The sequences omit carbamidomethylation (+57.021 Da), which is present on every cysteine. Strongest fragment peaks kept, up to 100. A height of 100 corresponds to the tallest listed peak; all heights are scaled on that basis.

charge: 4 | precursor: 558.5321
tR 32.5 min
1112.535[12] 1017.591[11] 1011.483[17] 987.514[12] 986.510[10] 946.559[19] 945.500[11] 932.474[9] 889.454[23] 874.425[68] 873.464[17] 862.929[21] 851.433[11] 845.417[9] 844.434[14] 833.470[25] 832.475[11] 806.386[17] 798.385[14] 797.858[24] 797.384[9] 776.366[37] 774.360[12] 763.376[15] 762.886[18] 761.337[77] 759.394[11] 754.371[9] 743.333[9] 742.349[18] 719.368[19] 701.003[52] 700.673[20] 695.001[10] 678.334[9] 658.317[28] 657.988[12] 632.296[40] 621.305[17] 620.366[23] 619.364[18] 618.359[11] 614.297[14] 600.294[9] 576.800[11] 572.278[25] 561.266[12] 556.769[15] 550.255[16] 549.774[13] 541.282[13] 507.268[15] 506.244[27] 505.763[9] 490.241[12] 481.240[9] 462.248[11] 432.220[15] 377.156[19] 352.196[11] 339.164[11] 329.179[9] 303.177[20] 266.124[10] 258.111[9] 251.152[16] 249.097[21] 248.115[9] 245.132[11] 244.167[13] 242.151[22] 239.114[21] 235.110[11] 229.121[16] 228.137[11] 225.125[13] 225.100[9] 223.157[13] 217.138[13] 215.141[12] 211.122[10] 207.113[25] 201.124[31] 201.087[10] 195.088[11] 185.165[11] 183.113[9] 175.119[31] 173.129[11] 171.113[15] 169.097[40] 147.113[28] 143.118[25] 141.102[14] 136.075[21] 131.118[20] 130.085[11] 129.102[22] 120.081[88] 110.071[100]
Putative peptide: LQQHIQELETHLEAEEGAR (99%)
Modifications: none
Formula: C94H151N29O34
Monoisotopic mass: 2230.0978 Da
Explained intensity: 35%
Cleavages seen: 14 of 18
Protein: Myosin heavy chain 14 (MYH14, A0AAA9S4Q7)
Organism: Bos taurus
Observed mass: 2230.099 Da
Annotated peaks:
mz,ion
110.071,imm H
175.119,y1
225.125,b2-17
242.151,b2
245.132,b4-18(2+)
258.111,internal-EGA
303.177,y3
352.196,b3-18
432.220,y4
481.240,internal-LETH
490.241,b4-17
506.244,y9(2+)
507.268,b4
556.769,y10(2+)
561.266,y5
614.297,y6-18
621.305,y16(3+)
632.296,y6
742.349,y13(2+)
743.333,y7-18
761.337,y7
797.384,y14-18(2+)
797.858,y14-17(2+)
806.386,y14(2+)
862.929,y15(2+)
874.425,y8
1011.483,y9
1112.535,y10

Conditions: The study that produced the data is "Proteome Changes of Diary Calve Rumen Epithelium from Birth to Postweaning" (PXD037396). Sample origin: Bos taurus. The sample: strain: Holstein; material: rumen epithelium. Cleaved with trypsin. Spectra were recorded on Q Exactive HF using HCD fragmentation.